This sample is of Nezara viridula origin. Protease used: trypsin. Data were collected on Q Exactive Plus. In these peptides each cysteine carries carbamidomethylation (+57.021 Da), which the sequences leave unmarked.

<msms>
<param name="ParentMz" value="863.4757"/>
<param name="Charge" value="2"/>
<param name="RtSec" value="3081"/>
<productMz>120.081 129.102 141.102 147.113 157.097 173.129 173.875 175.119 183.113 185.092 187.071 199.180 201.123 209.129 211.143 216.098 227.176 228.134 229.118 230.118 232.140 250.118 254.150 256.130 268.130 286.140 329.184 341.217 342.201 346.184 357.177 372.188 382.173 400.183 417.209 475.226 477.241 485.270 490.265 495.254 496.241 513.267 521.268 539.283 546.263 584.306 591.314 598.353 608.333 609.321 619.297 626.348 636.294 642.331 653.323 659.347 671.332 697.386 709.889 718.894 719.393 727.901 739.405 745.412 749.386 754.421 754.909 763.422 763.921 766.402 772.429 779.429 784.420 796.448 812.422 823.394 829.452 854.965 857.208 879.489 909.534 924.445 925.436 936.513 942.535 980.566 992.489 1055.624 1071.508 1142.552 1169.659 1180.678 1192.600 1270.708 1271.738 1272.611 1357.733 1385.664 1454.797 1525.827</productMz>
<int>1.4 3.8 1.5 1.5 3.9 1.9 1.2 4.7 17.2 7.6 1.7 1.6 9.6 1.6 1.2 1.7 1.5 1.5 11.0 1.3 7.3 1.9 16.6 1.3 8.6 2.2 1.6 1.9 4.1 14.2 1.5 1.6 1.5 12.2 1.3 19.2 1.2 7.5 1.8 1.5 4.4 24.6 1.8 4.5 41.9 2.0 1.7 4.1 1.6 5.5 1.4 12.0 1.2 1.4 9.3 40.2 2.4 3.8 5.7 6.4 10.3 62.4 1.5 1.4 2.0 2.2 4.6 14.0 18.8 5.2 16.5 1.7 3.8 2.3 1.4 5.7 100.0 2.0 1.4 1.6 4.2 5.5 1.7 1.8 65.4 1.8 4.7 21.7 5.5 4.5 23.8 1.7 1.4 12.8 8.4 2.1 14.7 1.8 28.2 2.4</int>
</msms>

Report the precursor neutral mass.
1724.937 Da, found by subtracting 1.00728 from the m/z and multiplying the difference by 2.

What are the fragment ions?
175.119 y1 +R, 232.140 y2 +G, 346.184 y3 +N, 475.226 y4 +E, 546.263 y5 +A, 659.347 y6 +L, 772.429 y7 +L, 829.452 y8 +G, 942.535 y9 +L, 1055.624 y10 +L, 1169.659 y11 +N, 1270.708 y12 +T, 1357.733 y13 +S, 1454.797 y14 +P, 727.901 y14^2, 1525.827 y15 +A, 763.422 y15^2, 201.123 b2 +LS, 671.332 b7, 784.420 b8 +L, 754.421 y7-H2O, 812.422 y8-NH3, 718.894 y14-H2O^2, 719.393 y14-NH3^2, 754.909 y15-NH3^2, 183.113 b2-H2O, 254.150 b3-H2O, 539.283 b6-H2O, 653.323 b7-H2O, 766.402 b8-H2O, 879.489 b9-H2O, 936.513 b10-H2O, 173.129 a2, 854.965 precursor-NH3^2, 157.097 int(PS-CO), 185.092 int(PS), 199.180 int(LL-CO), 216.098 int(TN), 227.176 int(LL), 228.134 int(NL), 256.130 int(SAP), 268.130 int(PST-H2O), 286.140 int(PST), 329.184 int(TNL), 341.217 int(NLL), 357.177 int(APST), 400.183 int(PSTN), 513.267 int(PSTNL), 626.348 int(PSTNLL), 763.921 y15^2 isotope

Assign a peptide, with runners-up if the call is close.
LSAPSTNLLGLLAENGR, 99%

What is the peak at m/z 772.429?
Peak at m/z 772.429, assigned y7: the last 7 residues (LLAENGR), charge 1+.